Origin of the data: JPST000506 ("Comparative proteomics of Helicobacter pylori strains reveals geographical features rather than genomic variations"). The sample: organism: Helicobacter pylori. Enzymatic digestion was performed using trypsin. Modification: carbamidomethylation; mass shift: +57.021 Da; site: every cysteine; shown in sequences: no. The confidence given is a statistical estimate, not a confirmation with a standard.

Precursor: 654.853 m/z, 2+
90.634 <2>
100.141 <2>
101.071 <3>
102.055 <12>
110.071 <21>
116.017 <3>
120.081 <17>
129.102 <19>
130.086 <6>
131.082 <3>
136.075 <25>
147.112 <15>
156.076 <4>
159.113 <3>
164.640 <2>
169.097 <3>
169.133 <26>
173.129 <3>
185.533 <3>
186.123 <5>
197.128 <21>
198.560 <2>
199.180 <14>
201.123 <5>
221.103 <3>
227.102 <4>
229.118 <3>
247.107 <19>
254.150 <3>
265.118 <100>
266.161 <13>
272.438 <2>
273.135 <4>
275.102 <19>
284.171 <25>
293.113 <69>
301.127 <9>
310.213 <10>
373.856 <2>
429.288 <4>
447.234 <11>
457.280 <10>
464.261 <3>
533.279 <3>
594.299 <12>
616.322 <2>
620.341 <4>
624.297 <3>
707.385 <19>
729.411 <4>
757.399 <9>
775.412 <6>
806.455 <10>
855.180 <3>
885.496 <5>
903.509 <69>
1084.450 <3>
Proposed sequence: EYIPVLFYHK
Certainty: firm
Calculated mass: 1307.6914 Da; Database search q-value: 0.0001; Taxon: Helicobacter pylori; Neutral mass: 1307.691 Da; Order not fixed by the main ion series: E1-Y2
Ions assigned:
90.634 <2> = n/a
100.141 <2> = n/a
101.071 <3> = n/a
102.055 <12> = a1
110.071 <21> = imm. H
116.017 <3> = n/a
120.081 <17> = imm. F
129.102 <19> = y1-18
130.086 <6> = y1-17
131.082 <3> = n/a
136.075 <25> = imm. Y
147.112 <15> = y1
156.076 <4> = n/a
159.113 <3> = n/a
164.640 <2> = n/a
169.097 <3> = n/a
169.133 <26> = int(PV-28)
173.129 <3> = n/a
185.533 <3> = n/a
186.123 <5> = n/a
197.128 <21> = int(PV)
198.560 <2> = n/a
199.180 <14> = n/a
201.123 <5> = n/a
221.103 <3> = n/a
227.102 <4> = n/a
229.118 <3> = n/a
247.107 <19> = n/a
254.150 <3> = n/a
265.118 <100> = a2
266.161 <13> = y2-18
272.438 <2> = n/a
273.135 <4> = int(YH-28)
275.102 <19> = b2-18
284.171 <25> = y2
293.113 <69> = b2
301.127 <9> = int(YH)
310.213 <10> = int(IPV)
373.856 <2> = n/a
429.288 <4> = n/a
447.234 <11> = y3
457.280 <10> = int(PVLF)
464.261 <3> = n/a
533.279 <3> = n/a
594.299 <12> = y4
616.322 <2> = n/a
620.341 <4> = int(PVLFY)
624.297 <3> = n/a
707.385 <19> = y5
729.411 <4> = n/a
757.399 <9> = int(PVLFYH)
775.412 <6> = n/a
806.455 <10> = y6
855.180 <3> = n/a
885.496 <5> = n/a
903.509 <69> = y7
1084.450 <3> = n/a